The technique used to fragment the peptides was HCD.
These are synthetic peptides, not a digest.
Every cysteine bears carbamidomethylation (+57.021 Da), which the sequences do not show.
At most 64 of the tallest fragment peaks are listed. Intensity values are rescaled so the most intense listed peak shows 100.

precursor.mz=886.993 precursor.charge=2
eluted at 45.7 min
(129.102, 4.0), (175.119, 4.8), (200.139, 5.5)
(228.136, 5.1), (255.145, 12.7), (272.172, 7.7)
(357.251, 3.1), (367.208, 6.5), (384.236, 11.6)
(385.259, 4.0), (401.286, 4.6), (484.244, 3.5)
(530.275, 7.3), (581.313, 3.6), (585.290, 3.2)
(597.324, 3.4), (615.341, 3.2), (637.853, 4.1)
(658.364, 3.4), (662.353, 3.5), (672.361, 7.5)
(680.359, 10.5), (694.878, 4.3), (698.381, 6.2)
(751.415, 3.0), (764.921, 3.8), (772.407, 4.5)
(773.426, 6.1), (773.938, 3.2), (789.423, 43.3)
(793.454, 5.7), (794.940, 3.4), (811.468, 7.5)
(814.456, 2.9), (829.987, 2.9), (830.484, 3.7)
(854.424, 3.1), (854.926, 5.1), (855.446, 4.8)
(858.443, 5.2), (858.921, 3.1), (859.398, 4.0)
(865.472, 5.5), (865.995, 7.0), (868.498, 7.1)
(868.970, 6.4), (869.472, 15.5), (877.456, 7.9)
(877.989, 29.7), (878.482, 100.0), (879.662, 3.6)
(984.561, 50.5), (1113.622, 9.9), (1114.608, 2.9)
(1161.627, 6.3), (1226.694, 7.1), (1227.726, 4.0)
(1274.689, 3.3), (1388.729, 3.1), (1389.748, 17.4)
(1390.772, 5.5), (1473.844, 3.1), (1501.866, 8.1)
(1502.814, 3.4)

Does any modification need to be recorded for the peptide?
No.

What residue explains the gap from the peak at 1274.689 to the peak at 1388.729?
Here the gap is 114.040, a match for asparagine (N) with its residue mass of 114.043.

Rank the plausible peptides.
NLRYIEPGAFINLPR
Match probability: 99%

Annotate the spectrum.
175.119 → y1
200.139 → a2
228.136 → b2
255.145 → y2-NH3
272.172 → y2
367.208 → b3-NH3
384.236 → b3
385.259 → y3
530.275 → b4-NH3
581.313 → b10++
637.853 → b11++
694.878 → b12++
751.415 → b13++
764.921 → y13-NH3++
772.407 → b6-NH3
773.426 → y13++
789.423 → b6
829.987 → y14++
830.484 → y7
877.989 → p-H2O++
878.482 → p-NH3++
984.561 → y9
1113.622 → y10
1161.627 → b10
1226.694 → y11
1274.689 → b11
1388.729 → b12
1389.748 → y12

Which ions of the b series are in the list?
b2, b3, b6, b10, b11, b12 and b13.

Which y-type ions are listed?
y1, y2, y3, y7, y9, y10, y11, y12, y13 and y14.

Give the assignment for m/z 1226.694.
m/z 1226.694 = y11; the last 11 residues (IEPGAFINLPR), charge 1+.